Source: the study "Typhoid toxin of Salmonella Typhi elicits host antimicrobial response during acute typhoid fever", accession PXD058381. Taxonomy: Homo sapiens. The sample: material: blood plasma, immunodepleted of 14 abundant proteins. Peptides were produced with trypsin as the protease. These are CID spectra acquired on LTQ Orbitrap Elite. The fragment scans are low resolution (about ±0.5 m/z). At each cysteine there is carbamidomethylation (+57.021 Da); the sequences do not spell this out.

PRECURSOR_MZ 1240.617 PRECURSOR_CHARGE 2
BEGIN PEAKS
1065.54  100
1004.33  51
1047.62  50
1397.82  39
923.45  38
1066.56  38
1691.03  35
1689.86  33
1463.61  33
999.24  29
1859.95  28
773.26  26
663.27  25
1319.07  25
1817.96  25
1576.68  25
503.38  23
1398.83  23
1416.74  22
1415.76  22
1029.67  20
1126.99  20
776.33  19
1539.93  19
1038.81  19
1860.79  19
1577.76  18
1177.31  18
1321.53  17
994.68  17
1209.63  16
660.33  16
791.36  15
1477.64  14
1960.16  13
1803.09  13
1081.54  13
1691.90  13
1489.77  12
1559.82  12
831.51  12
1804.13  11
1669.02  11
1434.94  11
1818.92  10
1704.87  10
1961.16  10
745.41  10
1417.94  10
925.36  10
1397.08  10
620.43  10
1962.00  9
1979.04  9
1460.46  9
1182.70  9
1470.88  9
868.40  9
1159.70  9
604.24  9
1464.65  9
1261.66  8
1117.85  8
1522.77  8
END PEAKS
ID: EVGTPHGIILDSVD[-18.0106]AAFICPGSSR (65%); or EVGTPHGIILD[-18.0106]SVDAAFICPGSSR (15%)
Localization is not certain.
From protein: Hemopexin (HPX, P02790)
Position in protein: 348-371
Taxon: Homo sapiens
Observed mass: 2479.219 Da
Fragment annotation (first sequence): 503.38 (y5), 660.33 (b7-18), 663.27 (y6), 776.33 (y7), 791.36 (b8), 923.45 (y8), 999.24 (y19^2+), 1047.62 (y20^2+), 1065.54 (y10), 1066.56 (y10 isotope), 1261.66 (y12), 1397.82 (b14-18), 1398.83 (b14-18 isotope), 1415.76 (b14), 1416.74 (b14 isotope), 1463.61 (y14), 1464.65 (y14 isotope), 1576.68 (y15), 1577.76 (y15 isotope), 1689.86 (y16), 1691.03 (y16 isotope), 1704.87 (b17), 1817.96 (b18), 1818.92 (b18 isotope), 1859.95 (y18), 1860.79 (y18 isotope), 1979.04 (y19-18)